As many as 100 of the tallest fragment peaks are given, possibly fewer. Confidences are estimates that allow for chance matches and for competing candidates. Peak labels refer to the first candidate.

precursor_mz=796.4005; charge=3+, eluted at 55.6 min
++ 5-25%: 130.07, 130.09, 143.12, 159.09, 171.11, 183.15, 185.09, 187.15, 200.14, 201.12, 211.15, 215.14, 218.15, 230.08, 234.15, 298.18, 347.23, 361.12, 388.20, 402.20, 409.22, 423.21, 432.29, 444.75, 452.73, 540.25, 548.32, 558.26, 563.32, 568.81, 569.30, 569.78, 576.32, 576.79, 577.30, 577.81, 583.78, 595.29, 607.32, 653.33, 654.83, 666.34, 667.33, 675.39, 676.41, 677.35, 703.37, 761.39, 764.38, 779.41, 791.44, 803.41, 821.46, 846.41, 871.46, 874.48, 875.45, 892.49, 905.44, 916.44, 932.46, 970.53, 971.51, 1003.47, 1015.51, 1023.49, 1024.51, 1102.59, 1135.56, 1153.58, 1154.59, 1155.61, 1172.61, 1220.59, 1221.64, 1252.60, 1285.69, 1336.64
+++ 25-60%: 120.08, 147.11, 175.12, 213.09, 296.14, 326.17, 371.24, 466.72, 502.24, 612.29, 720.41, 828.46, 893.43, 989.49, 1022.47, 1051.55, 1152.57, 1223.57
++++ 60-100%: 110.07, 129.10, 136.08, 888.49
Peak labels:
- 147.11: y1 +K
- 218.15: y2 +A
- 432.29: y4 +TL
- 563.32: y5 +M
- 676.41: y6 +I
- 791.44: y7 +D
- 888.49: y8 +P
- 444.75: y8 2+
- 1051.55: y9 +Y
- 296.14: b3 +TGH
- 409.22: b4 +L
- 595.29: b5 +W
- 666.34: b6 +A
- 402.20: b7 2+ +H
- 466.72: b8 2+ +E
- 1003.47: b9 +A
- 502.24: b9 2+
- 583.78: b10 2+ +Y
- 1223.57: b11 +G
- 612.29: b11 2+
- 1336.64: b12 +I
- 129.10: y1-H2O
- 130.09: y1-NH3
- 200.14: y2-H2O
- 201.12: y2-NH3
- 871.46: y8-NH3
- 326.17: int(PDI)
- 558.26: int(PDIMT)
- 110.07: H immonium
- 136.08: Y immonium
- 159.09: W immonium
What it could be:
* TGHLWAHEAYGIYPDIMTLAK, 0.99
Modifications: none
Chemical formula: C111H163N27O30S
Cleavages seen: 17 of 20
Measured neutral mass: 2386.180 Da

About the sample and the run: For digestion, trypsin was used. For these spectra the fragmentation method was HCD.